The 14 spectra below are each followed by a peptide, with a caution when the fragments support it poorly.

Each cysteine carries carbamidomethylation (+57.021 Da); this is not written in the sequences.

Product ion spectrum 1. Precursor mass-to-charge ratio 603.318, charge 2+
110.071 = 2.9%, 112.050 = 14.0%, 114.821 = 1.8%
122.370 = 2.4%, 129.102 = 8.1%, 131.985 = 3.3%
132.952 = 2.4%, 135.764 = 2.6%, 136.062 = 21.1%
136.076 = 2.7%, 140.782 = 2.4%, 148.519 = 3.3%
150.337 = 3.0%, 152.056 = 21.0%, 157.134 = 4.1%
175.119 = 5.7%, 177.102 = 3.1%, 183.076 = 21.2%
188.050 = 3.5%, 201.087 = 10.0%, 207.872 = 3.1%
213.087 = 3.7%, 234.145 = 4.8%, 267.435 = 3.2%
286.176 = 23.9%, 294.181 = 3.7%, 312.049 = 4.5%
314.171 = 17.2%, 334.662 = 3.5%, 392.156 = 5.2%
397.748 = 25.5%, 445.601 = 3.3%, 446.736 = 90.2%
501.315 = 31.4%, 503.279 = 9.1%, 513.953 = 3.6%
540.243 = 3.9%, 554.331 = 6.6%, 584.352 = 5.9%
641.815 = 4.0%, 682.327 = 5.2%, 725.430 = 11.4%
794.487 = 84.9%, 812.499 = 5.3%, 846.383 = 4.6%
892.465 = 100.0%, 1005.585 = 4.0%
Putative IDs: {"[Acetyl]-SAIPIT[Phospho]PTKR": "secure, 99%"}
Formula: C50H89N14O18P | Cleavages seen: 5 of 9 | Measured neutral mass: 1204.621 Da
Marked peaks: 892.465 -> y7, 446.736 -> y7++, 794.487 -> y7-H3PO4, 501.315 -> y4, 397.748 -> y7-H3PO4++, 286.176 -> a3, 183.076 -> b2-H2O, 314.171 -> b3, 201.087 -> b2, 503.279 -> y8++, 554.331 -> precursor-H3PO4++, 584.352 -> y5-H3PO4, 175.119 -> y1, 682.327 -> y5, 392.156 -> internal-PIT[Phospho]

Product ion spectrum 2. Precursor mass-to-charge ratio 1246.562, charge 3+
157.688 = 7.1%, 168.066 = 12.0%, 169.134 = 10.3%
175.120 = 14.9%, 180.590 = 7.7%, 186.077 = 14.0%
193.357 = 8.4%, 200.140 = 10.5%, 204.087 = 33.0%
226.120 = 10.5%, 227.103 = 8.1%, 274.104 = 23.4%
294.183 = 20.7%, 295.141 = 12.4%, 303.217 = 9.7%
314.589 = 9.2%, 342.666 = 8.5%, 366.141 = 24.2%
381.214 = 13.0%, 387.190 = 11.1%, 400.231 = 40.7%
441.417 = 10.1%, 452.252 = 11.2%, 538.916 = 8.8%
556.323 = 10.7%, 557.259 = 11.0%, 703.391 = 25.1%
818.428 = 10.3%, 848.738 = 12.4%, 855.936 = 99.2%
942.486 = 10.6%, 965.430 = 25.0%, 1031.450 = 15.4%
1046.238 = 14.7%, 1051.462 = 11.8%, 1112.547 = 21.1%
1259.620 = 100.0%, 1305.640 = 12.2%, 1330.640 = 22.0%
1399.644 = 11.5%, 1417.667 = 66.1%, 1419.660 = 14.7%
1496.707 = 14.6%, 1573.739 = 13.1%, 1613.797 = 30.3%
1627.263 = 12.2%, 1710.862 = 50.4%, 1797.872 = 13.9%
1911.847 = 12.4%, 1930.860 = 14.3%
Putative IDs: unidentified
Measured neutral mass: 3736.664 Da

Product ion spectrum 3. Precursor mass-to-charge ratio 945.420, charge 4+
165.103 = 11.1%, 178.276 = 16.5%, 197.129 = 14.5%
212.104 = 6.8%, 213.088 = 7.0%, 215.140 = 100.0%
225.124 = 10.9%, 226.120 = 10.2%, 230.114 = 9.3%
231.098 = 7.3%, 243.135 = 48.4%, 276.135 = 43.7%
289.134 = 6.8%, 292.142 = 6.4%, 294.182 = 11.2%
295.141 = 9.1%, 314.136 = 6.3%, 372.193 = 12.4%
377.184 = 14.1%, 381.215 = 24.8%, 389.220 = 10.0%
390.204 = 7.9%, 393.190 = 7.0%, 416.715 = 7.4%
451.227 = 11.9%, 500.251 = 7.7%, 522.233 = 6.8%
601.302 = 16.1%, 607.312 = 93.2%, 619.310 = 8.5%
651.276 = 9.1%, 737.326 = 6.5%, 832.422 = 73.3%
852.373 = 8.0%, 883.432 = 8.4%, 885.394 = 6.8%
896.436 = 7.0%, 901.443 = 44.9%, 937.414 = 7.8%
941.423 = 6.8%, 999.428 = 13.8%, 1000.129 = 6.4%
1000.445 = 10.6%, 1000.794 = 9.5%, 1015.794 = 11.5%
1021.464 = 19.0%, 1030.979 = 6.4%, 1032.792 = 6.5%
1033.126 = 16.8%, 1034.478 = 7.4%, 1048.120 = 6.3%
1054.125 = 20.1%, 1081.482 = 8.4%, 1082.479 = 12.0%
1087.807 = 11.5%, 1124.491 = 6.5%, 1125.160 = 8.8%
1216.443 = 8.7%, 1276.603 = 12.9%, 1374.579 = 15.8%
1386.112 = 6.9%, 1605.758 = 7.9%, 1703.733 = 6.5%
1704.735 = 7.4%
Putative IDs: no confident match
Measured neutral mass: 3777.651 Da

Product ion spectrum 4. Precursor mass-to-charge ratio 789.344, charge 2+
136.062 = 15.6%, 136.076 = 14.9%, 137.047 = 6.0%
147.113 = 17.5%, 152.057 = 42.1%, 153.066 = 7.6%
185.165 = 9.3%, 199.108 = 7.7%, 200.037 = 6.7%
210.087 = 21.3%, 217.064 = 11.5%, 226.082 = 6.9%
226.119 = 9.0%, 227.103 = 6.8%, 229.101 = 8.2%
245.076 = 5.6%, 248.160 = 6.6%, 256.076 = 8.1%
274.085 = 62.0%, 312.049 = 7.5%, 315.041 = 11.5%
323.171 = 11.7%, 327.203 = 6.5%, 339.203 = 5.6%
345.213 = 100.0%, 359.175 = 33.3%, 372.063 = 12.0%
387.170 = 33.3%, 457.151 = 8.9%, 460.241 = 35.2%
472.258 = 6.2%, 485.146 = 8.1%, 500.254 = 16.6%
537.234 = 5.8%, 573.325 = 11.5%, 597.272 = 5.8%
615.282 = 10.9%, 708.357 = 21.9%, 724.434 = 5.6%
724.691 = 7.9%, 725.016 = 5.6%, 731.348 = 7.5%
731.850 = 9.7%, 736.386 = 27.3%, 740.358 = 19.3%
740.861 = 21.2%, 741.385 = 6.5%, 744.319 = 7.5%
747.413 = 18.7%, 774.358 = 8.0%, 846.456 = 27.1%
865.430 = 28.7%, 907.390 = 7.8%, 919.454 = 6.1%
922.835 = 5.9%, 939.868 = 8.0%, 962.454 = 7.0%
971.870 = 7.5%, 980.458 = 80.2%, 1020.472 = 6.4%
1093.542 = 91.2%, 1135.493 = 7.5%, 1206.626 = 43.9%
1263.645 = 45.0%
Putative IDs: {"S[Phospho]M[Oxidation]GLLDEYIDPTK": "secure, 99%"}
Formula: C65H105N14O27PS | Cleavages seen: 11 of 12 | Measured neutral mass: 1576.673 Da
Marked peaks: 345.213 -> y3, 1093.542 -> y9, 980.458 -> y8, 274.085 -> b3-H3PO4, 1263.645 -> y11, 1206.626 -> y10, 460.241 -> y4, 387.170 -> b4-H3PO4, 865.430 -> y7, 736.386 -> y6, 740.861 -> precursor-H3PO4++ 13C, 740.358 -> precursor-H3PO4++, 147.113 -> y1, 500.254 -> b5-H3PO4, 136.076 -> imm. Y, 372.063 -> b3, 315.041 -> b2, 217.064 -> b2-H3PO4, 573.325 -> y5, 615.282 -> b6-H3PO4, 457.151 -> a4, 485.146 -> b4, 907.390 -> b8-H3PO4, 199.108 -> internal-PT, 1135.493 -> b10-H3PO4, 744.319 -> b7-H3PO4, 962.454 -> y8-H2O, 248.160 -> y2, 327.203 -> y3-H2O, 1020.472 -> b9-H3PO4, 245.076 -> internal-DE

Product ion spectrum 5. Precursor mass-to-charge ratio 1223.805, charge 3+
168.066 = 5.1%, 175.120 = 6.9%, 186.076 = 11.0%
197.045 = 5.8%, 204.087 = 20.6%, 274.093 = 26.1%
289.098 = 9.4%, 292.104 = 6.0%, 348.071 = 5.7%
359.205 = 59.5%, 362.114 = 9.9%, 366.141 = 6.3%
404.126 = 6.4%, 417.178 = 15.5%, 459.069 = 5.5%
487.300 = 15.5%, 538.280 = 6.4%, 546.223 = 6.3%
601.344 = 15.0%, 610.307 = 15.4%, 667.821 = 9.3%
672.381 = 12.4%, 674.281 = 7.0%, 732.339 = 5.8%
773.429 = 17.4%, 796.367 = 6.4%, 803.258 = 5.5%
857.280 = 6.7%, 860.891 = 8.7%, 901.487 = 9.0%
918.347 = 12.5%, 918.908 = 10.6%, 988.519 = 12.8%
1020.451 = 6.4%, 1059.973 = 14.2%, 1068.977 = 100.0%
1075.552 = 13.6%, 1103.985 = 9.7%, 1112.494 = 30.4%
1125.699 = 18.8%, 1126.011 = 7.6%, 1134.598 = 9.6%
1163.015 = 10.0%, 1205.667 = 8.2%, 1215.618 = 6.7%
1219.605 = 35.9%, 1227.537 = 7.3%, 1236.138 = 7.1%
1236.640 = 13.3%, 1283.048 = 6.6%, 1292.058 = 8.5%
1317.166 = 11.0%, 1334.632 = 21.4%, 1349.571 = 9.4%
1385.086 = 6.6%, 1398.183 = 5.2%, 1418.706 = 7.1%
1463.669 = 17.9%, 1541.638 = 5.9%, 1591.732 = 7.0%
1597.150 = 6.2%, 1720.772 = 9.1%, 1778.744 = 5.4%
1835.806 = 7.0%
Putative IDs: {"NSCQDS[Phospho]EADEETSPGFDEQEDGSSSQTANKPSR": "probable, 95%", "NS[Phospho]CQDSEADEETSPGFDEQEDGSSSQTANKPSR": "outside chance, 5%"}
Formula: C139H214N43O70PS | Cleavages seen: 24 of 32 | Measured neutral mass: 3668.393 Da
Marked peaks for the leading candidate: 1068.977 -> y20++, 359.205 -> y3, 1219.605 -> y12, 1112.494 -> y21++, 1334.632 -> y13, 1463.669 -> y14, 773.429 -> y7, 417.178 -> internal-PGFD, 487.300 -> y4, 610.307 -> y12++, 601.344 -> y5, 1059.973 -> y20-H2O++, 1075.552 -> y10, 988.519 -> y9, 672.381 -> y6, 1163.015 -> y22++, 362.114 -> b3, 1103.985 -> y21-NH3++, 1349.571 -> y25++, 289.098 -> internal-CQ, 667.821 -> y13++, 1720.772 -> y16, 901.487 -> y8, 860.891 -> y16++, 1292.058 -> y24++, 1227.537 -> y23++, 1835.806 -> y17, 674.281 -> internal-PGFDEQ, 1591.732 -> y15, 175.120 -> y1, 1385.086 -> y26++, 1283.048 -> y24-H2O++, 404.126 -> internal-CQD, 796.367 -> y15++, 538.280 -> y10++, 1020.451 -> y19++, 546.223 -> internal-PGFDE, 1541.638 -> y29-H3PO4++, 732.339 -> y14++, 803.258 -> b7-H3PO4

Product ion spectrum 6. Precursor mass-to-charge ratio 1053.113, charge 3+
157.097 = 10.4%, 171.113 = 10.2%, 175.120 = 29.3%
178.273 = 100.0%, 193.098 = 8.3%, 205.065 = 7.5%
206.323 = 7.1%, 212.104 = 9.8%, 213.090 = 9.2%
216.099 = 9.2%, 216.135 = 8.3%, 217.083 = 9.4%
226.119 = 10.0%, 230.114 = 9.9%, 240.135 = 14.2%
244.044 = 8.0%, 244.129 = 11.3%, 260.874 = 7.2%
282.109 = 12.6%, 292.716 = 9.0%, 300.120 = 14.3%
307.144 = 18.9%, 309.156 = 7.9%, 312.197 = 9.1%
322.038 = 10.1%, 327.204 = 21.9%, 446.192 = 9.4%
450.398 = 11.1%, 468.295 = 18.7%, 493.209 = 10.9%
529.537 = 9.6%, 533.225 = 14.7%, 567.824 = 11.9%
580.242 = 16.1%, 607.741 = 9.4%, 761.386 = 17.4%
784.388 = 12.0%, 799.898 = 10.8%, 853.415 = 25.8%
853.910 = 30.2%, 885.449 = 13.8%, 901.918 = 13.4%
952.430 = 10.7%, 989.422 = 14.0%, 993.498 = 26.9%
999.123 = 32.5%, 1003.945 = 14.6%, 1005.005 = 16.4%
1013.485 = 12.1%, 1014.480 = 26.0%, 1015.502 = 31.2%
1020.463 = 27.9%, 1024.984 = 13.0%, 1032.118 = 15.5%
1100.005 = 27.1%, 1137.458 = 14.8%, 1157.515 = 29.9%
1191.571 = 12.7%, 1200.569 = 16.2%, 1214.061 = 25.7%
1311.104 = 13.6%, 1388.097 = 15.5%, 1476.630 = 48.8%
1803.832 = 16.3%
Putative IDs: no confident match
Measured neutral mass: 3156.317 Da

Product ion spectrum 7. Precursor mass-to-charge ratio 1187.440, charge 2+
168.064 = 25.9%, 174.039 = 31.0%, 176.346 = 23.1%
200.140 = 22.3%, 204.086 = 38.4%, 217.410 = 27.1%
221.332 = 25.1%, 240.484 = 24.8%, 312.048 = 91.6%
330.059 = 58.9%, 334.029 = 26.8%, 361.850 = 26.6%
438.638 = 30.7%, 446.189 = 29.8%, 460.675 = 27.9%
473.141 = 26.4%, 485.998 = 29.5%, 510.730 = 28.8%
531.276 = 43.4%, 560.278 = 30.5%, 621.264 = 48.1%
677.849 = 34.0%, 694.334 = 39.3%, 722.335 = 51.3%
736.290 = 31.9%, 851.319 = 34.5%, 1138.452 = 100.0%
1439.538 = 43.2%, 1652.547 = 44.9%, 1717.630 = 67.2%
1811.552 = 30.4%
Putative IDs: no reliable match
Measured neutral mass: 2372.865 Da

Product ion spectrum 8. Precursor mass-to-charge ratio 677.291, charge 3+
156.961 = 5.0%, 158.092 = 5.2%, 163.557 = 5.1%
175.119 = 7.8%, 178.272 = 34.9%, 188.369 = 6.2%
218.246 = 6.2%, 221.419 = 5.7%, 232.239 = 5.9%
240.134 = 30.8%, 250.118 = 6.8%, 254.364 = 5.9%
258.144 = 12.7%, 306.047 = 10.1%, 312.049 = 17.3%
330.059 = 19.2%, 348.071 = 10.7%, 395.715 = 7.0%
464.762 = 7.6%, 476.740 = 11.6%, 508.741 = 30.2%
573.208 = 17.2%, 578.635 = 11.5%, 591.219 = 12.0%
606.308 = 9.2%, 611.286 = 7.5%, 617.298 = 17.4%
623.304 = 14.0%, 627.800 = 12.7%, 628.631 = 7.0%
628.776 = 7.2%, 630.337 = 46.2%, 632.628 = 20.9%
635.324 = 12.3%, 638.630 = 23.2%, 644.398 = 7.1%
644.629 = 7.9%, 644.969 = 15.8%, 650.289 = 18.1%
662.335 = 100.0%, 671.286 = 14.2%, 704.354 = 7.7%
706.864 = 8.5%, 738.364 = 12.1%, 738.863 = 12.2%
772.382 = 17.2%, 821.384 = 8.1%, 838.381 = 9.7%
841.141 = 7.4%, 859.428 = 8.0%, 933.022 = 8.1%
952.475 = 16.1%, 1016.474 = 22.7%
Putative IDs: unknown
Measured neutral mass: 2028.851 Da

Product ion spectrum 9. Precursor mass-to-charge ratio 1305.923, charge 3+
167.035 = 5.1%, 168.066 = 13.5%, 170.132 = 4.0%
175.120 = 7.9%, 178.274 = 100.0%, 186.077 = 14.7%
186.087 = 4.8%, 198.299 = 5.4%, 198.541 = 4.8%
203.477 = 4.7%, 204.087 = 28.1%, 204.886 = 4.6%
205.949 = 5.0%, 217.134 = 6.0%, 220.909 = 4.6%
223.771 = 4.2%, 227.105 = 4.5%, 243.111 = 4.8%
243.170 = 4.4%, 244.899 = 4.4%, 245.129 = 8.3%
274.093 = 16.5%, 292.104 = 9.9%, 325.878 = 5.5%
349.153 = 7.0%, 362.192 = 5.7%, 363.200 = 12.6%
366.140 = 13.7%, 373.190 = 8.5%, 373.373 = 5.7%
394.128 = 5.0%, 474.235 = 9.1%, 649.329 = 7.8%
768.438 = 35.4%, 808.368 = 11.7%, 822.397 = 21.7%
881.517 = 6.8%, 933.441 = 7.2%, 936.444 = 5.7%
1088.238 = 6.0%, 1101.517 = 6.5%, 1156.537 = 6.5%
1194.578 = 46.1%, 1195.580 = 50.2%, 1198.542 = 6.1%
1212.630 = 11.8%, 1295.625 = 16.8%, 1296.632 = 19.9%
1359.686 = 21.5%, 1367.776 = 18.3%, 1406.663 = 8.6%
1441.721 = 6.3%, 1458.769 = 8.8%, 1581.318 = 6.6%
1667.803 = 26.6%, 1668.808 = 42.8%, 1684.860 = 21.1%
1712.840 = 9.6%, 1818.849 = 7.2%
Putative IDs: none found
Measured neutral mass: 3914.747 Da

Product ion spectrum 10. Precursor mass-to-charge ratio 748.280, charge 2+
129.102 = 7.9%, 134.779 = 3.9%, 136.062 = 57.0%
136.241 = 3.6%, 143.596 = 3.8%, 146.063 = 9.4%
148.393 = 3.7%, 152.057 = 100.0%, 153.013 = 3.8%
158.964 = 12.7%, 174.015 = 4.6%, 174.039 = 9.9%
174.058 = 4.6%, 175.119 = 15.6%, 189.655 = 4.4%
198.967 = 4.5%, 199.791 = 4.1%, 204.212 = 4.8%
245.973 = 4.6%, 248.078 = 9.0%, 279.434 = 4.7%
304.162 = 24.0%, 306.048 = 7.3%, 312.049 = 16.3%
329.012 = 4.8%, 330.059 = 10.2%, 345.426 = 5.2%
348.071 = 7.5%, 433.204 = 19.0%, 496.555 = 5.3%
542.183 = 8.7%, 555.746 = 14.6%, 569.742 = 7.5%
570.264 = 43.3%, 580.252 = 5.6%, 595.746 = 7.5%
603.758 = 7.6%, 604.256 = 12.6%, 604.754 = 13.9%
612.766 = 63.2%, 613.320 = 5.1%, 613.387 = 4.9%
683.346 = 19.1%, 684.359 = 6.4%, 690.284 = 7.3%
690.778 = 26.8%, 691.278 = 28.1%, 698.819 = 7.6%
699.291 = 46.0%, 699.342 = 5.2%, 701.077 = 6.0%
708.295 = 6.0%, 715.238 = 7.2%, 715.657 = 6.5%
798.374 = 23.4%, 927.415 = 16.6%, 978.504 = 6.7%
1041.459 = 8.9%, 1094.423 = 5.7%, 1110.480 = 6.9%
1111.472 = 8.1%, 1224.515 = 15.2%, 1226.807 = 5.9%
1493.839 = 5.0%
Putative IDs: {"[Acetyl]-MNS[Phospho]NEDIHEER": "secure, 99%"}
Formula: C55H87N18O27PS | Cleavages seen: 9 of 10 | Measured neutral mass: 1494.545 Da
Marked peaks: 612.766 -> y10-H3PO4++, 699.291 -> precursor-H3PO4++, 570.264 -> y4, 304.162 -> y2, 798.374 -> y6, 683.346 -> y5, 433.204 -> y3, 927.415 -> y7, 175.119 -> y1, 1224.515 -> y10-H3PO4, 555.746 -> y9-H3PO4++, 146.063 -> a1, 1041.459 -> y8, 1111.472 -> y9-H3PO4 13C, 715.238 -> b6-H3PO4, 1110.480 -> y9-H3PO4, 684.359 -> y5 13C, 1094.423 -> b9-H3PO4, 174.058 -> b1

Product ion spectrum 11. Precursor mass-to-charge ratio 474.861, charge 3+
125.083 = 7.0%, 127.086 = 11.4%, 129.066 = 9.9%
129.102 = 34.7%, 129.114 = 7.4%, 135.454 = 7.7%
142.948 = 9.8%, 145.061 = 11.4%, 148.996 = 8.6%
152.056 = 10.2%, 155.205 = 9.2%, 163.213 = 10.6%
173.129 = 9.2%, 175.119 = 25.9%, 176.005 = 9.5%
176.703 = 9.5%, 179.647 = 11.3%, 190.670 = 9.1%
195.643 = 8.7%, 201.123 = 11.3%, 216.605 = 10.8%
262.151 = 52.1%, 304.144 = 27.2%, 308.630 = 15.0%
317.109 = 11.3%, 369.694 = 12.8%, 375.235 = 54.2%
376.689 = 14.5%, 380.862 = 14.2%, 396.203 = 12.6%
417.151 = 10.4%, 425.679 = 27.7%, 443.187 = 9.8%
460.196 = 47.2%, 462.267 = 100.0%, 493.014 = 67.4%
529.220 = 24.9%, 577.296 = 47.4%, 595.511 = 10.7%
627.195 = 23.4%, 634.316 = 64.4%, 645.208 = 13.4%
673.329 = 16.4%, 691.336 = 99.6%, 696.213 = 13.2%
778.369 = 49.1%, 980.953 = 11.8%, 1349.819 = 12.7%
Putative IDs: {"RM[Oxidation]S[Phospho]SSSGGDSISR": "probable, 90%", "RM[Oxidation]SS[Phospho]SSGGDSISR": "outside chance, 5%"}
Formula: C49H88N19O26PS | Cleavages seen: 9 of 12 | Measured neutral mass: 1421.561 Da
Marked peaks for the leading candidate: 462.267 -> y4, 691.336 -> y7, 634.316 -> y6, 375.235 -> y3, 262.151 -> y2, 778.369 -> y8, 577.296 -> y5, 460.196 -> b4-H3PO4, 304.144 -> b2, 175.119 -> y1, 627.195 -> b5-H2O, 673.329 -> y7-H2O, 645.208 -> b5, 145.061 -> internal-SG, 317.109 -> internal-SGGD, 201.123 -> internal-SI, 173.129 -> internal-SI-CO, 129.114 -> a1

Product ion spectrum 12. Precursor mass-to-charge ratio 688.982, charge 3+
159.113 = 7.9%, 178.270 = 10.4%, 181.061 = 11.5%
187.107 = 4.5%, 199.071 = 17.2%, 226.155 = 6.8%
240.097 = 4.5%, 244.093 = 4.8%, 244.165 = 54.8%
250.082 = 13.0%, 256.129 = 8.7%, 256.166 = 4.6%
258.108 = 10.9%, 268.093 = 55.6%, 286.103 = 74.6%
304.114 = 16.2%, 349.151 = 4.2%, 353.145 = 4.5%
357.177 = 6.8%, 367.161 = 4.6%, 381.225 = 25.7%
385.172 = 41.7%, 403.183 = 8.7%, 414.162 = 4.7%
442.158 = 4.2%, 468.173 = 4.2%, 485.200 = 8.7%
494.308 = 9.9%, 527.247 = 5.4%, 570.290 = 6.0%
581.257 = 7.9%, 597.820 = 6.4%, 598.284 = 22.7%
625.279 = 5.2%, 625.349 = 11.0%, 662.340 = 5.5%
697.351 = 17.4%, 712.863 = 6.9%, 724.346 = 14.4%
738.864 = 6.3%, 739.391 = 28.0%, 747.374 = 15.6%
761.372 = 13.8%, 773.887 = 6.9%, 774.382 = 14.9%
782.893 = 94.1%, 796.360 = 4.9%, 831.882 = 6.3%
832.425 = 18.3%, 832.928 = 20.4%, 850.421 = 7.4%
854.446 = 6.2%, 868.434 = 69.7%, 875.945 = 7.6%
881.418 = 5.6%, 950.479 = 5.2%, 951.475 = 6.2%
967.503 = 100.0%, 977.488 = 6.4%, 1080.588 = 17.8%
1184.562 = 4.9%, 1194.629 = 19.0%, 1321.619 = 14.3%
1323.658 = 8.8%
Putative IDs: {"[Acetyl]-SSSVAS[Phospho]TENIVENMLHPK": "probable, 95%"}
Formula: C83H138N23O34PS | Cleavages seen: 14 of 17 | Measured neutral mass: 2063.924 Da
Marked peaks: 967.503 -> y8, 782.893 -> y14-H3PO4++, 286.103 -> b3-H2O, 868.434 -> y7, 244.165 -> y2, 385.172 -> b4-H2O, 739.391 -> y6, 381.225 -> y3, 832.928 -> y15-H3PO4++ 13C, 1194.629 -> y10, 832.425 -> y15-H3PO4++, 1080.588 -> y9, 199.071 -> b2-H2O, 304.114 -> b3, 747.374 -> y13-H3PO4++, 625.349 -> y5, 494.308 -> y4, 403.183 -> b4, 159.113 -> internal-SV-CO, 875.945 -> y16-H3PO4++, 850.421 -> y7-H2O, 712.863 -> y12++, 226.155 -> y2-H2O, 357.177 -> internal-ENI, 597.820 -> y10++, 831.882 -> y14++, 951.475 -> y8-NH3 13C, 881.418 -> y15++, 662.340 -> y11++, 950.479 -> y8-NH3, 796.360 -> y13++, 244.093 -> internal-EN, 187.107 -> internal-SV

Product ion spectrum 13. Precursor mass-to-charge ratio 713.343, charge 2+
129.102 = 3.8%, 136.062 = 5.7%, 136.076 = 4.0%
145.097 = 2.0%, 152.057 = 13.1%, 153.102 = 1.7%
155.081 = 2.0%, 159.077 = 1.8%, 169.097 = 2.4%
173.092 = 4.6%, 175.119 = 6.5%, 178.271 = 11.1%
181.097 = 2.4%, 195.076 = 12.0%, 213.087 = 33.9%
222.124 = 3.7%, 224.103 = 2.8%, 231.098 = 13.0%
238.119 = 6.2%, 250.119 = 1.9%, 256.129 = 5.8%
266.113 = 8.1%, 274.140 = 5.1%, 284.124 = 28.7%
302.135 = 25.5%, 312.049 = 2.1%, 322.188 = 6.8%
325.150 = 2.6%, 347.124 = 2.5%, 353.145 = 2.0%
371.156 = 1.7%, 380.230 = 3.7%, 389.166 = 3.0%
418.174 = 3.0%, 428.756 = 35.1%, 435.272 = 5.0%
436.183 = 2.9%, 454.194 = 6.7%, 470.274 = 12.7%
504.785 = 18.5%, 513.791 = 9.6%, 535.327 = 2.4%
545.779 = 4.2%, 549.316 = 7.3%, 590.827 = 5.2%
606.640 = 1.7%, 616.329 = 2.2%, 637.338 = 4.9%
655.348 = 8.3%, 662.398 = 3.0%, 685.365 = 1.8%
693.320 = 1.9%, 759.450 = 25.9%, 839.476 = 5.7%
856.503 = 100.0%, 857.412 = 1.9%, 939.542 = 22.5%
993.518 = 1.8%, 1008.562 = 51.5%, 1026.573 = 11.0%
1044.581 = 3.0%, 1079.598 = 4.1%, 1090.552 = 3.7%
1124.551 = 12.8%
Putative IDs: {"[Acetyl]-STAST[Phospho]PPINLFR": "secure, 99%"}
Formula: C60H97N16O22P | Cleavages seen: 10 of 11 | Measured neutral mass: 1424.671 Da
Marked peaks: 856.503 -> y7, 428.756 -> y7++, 213.087 -> b2-H2O, 284.124 -> b3-H2O, 759.450 -> y6, 302.135 -> b3, 939.542 -> y8-H3PO4, 231.098 -> b2, 1124.551 -> y9, 470.274 -> y8-H3PO4++, 1026.573 -> y9-H3PO4, 513.791 -> y9-H3PO4++, 549.316 -> y4, 322.188 -> y2, 175.119 -> y1, 839.476 -> y7-NH3, 274.140 -> a3, 435.272 -> y3, 173.092 -> internal-TA, 380.230 -> y6++, 662.398 -> y5, 389.166 -> b4, 535.327 -> internal-PPINL, 145.097 -> internal-TA-CO, 155.081 -> internal-TA-H2O, 159.077 -> internal-AS, 371.156 -> b4-H2O

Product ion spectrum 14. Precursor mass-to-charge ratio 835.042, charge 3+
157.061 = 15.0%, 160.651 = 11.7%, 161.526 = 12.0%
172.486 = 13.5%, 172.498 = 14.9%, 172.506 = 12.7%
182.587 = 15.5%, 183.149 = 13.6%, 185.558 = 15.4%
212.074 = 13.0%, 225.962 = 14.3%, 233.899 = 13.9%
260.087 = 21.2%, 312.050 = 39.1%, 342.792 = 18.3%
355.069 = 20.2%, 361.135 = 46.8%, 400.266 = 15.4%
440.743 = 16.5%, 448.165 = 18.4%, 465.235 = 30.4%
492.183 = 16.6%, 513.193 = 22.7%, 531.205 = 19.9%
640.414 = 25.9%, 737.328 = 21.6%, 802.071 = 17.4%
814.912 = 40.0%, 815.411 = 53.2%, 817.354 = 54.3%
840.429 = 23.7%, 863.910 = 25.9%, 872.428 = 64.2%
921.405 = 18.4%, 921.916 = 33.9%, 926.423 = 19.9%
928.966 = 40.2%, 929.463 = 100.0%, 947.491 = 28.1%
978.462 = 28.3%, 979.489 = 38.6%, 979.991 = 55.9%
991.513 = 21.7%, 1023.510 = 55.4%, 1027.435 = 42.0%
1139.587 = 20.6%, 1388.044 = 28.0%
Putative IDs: none found
Measured neutral mass: 2502.104 Da

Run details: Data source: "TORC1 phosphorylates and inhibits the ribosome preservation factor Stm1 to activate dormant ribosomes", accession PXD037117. Organisms in this study: Saccharomyces cerevisiae and Homo sapiens. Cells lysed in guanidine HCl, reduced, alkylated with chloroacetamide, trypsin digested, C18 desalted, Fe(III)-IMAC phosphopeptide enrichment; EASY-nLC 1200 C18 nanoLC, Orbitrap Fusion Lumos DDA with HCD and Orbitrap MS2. The experiment used Orbitrap Fusion Lumos as its mass spectrometer.